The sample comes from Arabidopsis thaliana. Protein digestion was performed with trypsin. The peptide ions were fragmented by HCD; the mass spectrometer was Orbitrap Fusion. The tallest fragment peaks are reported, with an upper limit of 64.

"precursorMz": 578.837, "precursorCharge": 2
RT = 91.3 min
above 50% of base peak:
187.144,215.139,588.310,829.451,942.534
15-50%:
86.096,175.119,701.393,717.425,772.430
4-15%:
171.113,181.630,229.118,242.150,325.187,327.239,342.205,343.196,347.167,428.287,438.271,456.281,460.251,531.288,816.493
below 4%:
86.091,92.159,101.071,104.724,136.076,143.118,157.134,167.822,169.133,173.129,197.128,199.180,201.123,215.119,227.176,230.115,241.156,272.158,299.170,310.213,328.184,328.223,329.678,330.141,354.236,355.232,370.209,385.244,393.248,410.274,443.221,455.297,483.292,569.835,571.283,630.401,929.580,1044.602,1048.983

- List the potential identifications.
  1. TLLGAIGALGDR | secure, 99%

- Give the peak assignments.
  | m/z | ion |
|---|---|
| 175.119 | y(1) |
| 347.167 | y(3) |
| 460.251 | y(4) |
| 531.288 | y(5) |
| 588.310 | y(6) |
| 701.393 | y(7) |
| 772.430 | y(8) |
| 829.451 | y(9) |
| 942.534 | y(10) |
| 215.139 | b(2) |
| 328.223 | b(3) |
| 385.244 | b(4) |
| 456.281 | b(5) |
| 330.141 | y(3)-NH3 |
| 443.221 | y(4)-NH3 |
| 571.283 | y(6)-NH3 |
| 197.128 | b(2)-H2O |
| 310.213 | b(3)-H2O |
| 438.271 | b(5)-H2O |
| 187.144 | a(2) |
| 428.287 | a(5) |
| 569.835 | parent-H2O++ |
| 143.118 | int. LG-CO |
| 171.113 | int. LG |
| 199.180 | int. LL-CO |
| 227.176 | int. LL |
| 242.150 | int. LGA |
| 299.170 | int. GAIG |
| 355.232 | int. LLGA |
| 86.096 | immonium L/I |

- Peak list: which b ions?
  b2, b3, b4 and b5.

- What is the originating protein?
  Photosystem II 22 kDa protein, chloroplastic (PSBS, Q9XF91), residues 141 to 152; the same sequence is also encoded elsewhere (other genes: 2).

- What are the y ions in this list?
  y1, y3, y4, y5, y6, y7, y8, y9 and y10.